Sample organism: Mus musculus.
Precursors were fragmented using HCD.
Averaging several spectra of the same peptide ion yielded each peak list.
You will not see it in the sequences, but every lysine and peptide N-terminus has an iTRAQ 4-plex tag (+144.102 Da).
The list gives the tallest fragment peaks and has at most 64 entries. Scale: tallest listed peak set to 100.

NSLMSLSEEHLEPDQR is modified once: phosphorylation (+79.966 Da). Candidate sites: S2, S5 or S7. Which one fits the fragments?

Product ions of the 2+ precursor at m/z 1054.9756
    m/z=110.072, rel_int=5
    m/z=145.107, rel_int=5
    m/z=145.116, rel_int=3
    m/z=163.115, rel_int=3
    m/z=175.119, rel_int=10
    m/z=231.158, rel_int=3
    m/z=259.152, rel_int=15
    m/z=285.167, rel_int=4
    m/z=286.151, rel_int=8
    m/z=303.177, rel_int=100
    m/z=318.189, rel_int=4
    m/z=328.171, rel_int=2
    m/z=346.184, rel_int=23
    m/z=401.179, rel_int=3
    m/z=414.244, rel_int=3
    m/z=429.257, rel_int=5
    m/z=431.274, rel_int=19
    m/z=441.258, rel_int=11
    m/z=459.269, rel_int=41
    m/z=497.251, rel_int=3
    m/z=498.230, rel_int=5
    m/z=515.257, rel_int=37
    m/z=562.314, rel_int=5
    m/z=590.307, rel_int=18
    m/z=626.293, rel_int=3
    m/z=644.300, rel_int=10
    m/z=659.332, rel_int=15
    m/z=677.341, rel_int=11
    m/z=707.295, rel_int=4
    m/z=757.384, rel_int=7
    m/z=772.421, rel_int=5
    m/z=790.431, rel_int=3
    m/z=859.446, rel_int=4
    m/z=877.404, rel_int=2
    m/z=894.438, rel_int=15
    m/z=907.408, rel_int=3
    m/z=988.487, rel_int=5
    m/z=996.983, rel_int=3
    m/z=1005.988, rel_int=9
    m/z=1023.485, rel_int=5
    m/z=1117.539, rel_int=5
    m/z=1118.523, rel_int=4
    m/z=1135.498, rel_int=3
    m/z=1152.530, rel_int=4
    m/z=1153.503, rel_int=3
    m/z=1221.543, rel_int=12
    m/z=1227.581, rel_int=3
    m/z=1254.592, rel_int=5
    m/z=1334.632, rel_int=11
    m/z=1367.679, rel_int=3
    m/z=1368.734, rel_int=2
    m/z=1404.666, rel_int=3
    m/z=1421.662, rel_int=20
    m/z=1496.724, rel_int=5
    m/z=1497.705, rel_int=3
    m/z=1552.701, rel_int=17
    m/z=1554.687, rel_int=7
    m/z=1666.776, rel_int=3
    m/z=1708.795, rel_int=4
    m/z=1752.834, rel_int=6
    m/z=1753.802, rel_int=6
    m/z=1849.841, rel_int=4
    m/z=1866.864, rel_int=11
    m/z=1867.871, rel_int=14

With the modification on S7 there is a fit to b5+ at 677.341 and b6+ at 790.431; with it on S5 there is not. S7 accounts for b2+ at 346.184, b3+ at 459.269 and b4+ at 590.307, which S2 cannot do. The site turns out to be S7: NSLMSLS(ph)EEHLEPDQR.

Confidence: 99%
What each peak is:
- imm H, 110.072
- tag ion, 145.107
- y1+, 175.119
- a1+, 231.158
- b1+, 259.152
- y2-H2O+, 285.167
- y2-NH3+, 286.151
- y2+, 303.177
- a2+, 318.189
- b2-H2O+, 328.171
- b2+, 346.184
- y3-NH3+, 401.179
- a3+, 431.274
- b3-H2O+, 441.258
- b3+, 459.269
- y4-H2O+, 497.251
- y4-NH3+, 498.230
- y4+, 515.257
- a4+, 562.314
- b4+, 590.307
- y5-H2O+, 626.293
- y5+, 644.300
- b5-H2O+, 659.332
- b5+, 677.341
- y6+, 757.384
- b6-H2O+, 772.421
- b6+, 790.431
- b7-H3PO4+, 859.446
- y7+, 894.438
- b8-H3PO4+, 988.487
- prec-H3PO4++, 1005.988
- y8+, 1023.485
- b9-H3PO4+, 1117.539
- y9-NH3+, 1135.498
- y9+, 1152.530
- y10-H3PO4+, 1221.543
- b10-H3PO4+, 1254.592
- y11-H3PO4+, 1334.632
- b11-H3PO4+, 1367.679
- y12-H3PO4+, 1421.662
- b12-H3PO4+, 1496.724
- b12-H3PO4+ 13C, 1497.705
- y13-H3PO4+, 1552.701
- b14-H3PO4+, 1708.795
- y15-H3PO4+, 1752.834